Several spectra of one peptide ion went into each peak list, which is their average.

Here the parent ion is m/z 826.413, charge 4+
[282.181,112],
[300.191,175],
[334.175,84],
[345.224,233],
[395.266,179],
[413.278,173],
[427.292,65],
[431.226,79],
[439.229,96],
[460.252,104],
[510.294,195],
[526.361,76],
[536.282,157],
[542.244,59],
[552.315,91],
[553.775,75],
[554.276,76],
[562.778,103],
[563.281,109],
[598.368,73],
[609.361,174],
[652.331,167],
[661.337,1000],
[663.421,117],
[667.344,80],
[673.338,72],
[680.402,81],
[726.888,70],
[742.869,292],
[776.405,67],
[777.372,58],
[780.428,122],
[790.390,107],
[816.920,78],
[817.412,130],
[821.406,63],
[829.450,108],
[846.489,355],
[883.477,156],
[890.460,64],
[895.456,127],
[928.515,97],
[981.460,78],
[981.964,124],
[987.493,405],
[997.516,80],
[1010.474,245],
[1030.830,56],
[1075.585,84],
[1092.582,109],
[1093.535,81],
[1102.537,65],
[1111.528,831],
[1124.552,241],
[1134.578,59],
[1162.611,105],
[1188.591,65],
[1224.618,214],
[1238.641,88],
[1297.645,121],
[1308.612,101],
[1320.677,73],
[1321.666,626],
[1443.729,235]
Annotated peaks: 395.266 b4-CH4SO, 536.282 y4, 883.477 y7, 981.964 y16²⁺+i, 1297.645 y10, 439.229 y3, 997.516 y8, 981.460 y16²⁺, 673.338 y5, 1134.578 y9, 1030.830 y26³⁺
Sequence: VLVM(+15.99)YLGHAVELGTYDEVYHNPLHPYTR
ID confidence: very likely
Also possible: none
Modified residues: oxidation on M4
Formula: C152H224N38O43S
Monoisotopic mass: 3301.6230 Da
Matched intensity: 12%

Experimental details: Source species: Escherichia coli. The experiment used HCD for fragmentation.